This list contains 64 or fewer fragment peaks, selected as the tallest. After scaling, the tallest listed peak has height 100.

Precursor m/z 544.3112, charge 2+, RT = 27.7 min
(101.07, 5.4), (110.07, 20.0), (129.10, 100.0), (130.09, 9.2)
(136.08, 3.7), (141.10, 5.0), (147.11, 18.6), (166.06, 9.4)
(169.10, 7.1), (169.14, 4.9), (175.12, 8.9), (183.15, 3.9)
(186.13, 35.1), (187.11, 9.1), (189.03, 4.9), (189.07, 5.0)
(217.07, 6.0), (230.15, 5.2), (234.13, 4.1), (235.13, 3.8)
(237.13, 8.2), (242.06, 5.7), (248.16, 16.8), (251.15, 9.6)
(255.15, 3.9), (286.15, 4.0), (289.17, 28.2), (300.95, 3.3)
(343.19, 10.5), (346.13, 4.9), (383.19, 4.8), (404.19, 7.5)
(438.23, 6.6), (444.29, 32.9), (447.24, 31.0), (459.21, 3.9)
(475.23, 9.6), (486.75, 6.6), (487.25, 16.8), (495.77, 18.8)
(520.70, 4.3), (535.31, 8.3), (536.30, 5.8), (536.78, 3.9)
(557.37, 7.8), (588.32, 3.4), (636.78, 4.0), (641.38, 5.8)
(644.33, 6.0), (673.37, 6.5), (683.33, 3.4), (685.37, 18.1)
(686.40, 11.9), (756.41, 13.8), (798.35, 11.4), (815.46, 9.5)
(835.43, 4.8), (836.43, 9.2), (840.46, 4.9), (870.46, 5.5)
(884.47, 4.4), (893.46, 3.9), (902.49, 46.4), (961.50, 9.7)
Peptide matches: {"GKSEELPVTK": "99%"}
Bonds covered: 6 of 9; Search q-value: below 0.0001; Source protein: 30S ribosomal protein S20 (KII88_08495, A0AB35G1C5)
Peak annotations: [(129.10, "y1-H2O"), (130.09, "y1-NH3"), (147.11, "y1"), (169.10, "b2-NH3"), (186.13, "b2"), (230.15, "y2-H2O"), (248.16, "y2"), (255.15, "b3-H2O"), (346.13, "internal-SEE"), (444.29, "y4"), (557.37, "y5"), (644.33, "b6"), (815.46, "y7"), (840.46, "b8"), (902.49, "y8")]

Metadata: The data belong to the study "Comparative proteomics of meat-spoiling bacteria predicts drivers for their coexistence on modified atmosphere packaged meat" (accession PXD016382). The sample: material: bacterial cells; medium: meat simulation medium; time: exponential growth phase. The digest was prepared with trypsin. The measurements used Q Exactive HF-X as the mass spectrometer and HCD for fragmentation.